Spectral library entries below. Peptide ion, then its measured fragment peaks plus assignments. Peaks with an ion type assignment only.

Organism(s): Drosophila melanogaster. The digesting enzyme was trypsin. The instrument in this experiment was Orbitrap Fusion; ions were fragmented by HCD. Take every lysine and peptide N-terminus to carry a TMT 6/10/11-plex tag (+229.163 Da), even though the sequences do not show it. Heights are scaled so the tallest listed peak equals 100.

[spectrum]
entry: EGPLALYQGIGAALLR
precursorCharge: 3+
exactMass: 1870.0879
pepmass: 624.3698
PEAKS
136.076: 45 Y immonium
158.092: 2 y(1)-NH3
175.119: 10 y(1)
186.087: 3 int QG
200.103: 3 int GAA
230.170: 2 tag ion
249.159: 3 int LY-CO
271.176: 5 y(2)-NH3
277.154: 1 int LY
288.203: 3 y(2)
292.129: 8 int YQ
299.171: 2 int QGI
313.187: 4 int IGAA
349.150: 4 int YQG
359.212: 6 b(1)
384.260: 2 y(3)-NH3
401.286: 3 y(3)
416.234: 10 b(2)
455.297: 3 y(4)-NH3
472.324: 7 y(4)
513.286: 3 b(3)
543.361: 7 y(5)
583.355: 2 y(6)-NH3
598.376: 10 a(4)
600.382: 46 y(6)
626.370: 38 b(4)
669.413: 15 a(5)
697.407: 100 b(5)
713.466: 11 y(7)
753.460: 2 y(8)-NH3
770.487: 58 y(8)
782.496: 8 a(6)
810.492: 64 b(6)
881.519: 11 y(9)-NH3
898.546: 24 y(9)
945.560: 3 a(7)
973.555: 11 b(7)
1061.609: 12 y(10)
1101.612: 2 b(8)
1158.633: 5 b(9)
Assignment confidence: very high, 99%

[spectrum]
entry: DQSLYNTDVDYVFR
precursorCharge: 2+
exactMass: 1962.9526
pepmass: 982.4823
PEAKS
120.081: 6 F immonium
136.076: 23 Y immonium
158.092: 6 y(1)-NH3
175.119: 33 y(1)
216.097: 3 int QS
230.170: 53 tag ion
235.143: 5 int YV-CO
263.138: 5 int YV
278.113: 4 int YN
305.160: 23 y(2)-NH3
322.186: 10 y(2)
330.128: 3 int DVD
345.196: 49 b(1)
378.165: 8 int VDY
404.228: 3 y(3)-NH3
421.254: 7 y(3)
445.260: 13 a(2)
473.254: 25 b(2)
532.291: 20 a(3)
542.276: 7 b(3)-H2O
560.286: 42 b(3)
567.291: 4 y(4)-NH3
584.318: 100 y(4)
645.375: 19 a(4)
655.358: 7 b(4)-H2O
673.370: 50 b(4)
682.318: 6 y(5)-NH3
699.345: 6 y(5)
798.413: 47 y(6)
808.438: 6 a(5)
836.434: 27 b(5)
913.438: 5 y(7)
922.482: 3 a(6)
950.477: 18 b(6)
973.973: 5 precursor-NH3²⁺
1014.486: 5 y(8)
1051.522: 5 b(7)
1111.502: 4 y(9)-NH3
1128.529: 9 y(9)
1148.537: 3 b(8)-H2O
1149.523: 6 b(8)-NH3
1166.549: 25 b(8)
1265.617: 3 b(9)
1291.592: 12 y(10)
1363.619: 4 b(10)-NH3
1380.645: 25 b(10)
1404.678: 9 y(11)
1491.709: 9 y(12)
1543.703: 4 b(11)
1602.742: 9 y(13)-NH3
1619.764: 11 y(13)
Assignment confidence: very high, 99%

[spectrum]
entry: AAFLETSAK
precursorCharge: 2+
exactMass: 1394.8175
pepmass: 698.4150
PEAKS
230.170: 100 tag ion
273.212: 21 a(1)
301.207: 38 b(1)
344.248: 13 a(2)
372.244: 46 b(2)
376.275: 38 y(1)
447.312: 18 y(2)
491.317: 14 a(3)
519.312: 50 b(3)
534.344: 23 y(3)
604.401: 7 a(4)
632.396: 28 b(4)
635.392: 37 y(4)
689.410: 8 precursor-H2O²⁺
733.444: 6 a(5)
746.423: 8 y(5)-H2O
761.438: 38 b(5)
764.434: 28 y(5)
834.491: 3 a(6)
844.475: 2 b(6)-H2O
859.507: 2 y(6)-H2O
862.486: 15 b(6)
877.518: 26 y(6)
921.524: 3 a(7)
931.507: 6 b(7)-H2O
949.518: 11 b(7)
1002.544: 5 b(8)-H2O
1020.555: 8 b(8)
1024.586: 20 y(7)
1095.623: 19 y(8)
Assignment confidence: very high, 99%